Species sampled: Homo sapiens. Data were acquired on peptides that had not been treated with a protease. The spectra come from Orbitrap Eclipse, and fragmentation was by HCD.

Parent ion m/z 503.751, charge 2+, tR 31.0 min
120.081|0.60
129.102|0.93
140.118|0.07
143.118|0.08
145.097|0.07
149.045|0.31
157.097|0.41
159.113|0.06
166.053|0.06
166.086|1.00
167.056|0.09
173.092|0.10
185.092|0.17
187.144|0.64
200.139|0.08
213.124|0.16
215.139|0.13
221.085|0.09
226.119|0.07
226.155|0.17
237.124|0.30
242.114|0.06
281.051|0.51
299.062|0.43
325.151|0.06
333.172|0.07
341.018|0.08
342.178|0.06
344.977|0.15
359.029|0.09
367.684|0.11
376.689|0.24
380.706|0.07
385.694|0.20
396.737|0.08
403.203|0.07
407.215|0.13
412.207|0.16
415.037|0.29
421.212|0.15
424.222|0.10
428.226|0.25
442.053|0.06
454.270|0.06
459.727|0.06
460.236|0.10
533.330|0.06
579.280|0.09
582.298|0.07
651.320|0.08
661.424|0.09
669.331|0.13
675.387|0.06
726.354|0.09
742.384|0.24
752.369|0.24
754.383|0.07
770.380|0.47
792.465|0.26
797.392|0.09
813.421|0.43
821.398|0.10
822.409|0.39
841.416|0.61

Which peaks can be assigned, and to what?
166.09 [y1], 237.12 [y2], 579.28 [y6], 822.41 [y8], 460.24 [y9^2], 185.09 [b2], 428.23 [b4], 582.30 [b6], 669.33 [b7], 770.38 [b8], 385.69 [b8^2], 841.42 [b9], 421.21 [b9^2], 651.32 [b7-18], 752.37 [b8-18], 376.69 [b8-18^2], 412.21 [b9-18^2], 157.10 [a2], 742.38 [a8], 813.42 [a9], 145.10 [TA-28 internal], 173.09 [TA internal], 242.11 [PGS internal], 120.08 [imm F]

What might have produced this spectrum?
SPSRPGSTAF [99%]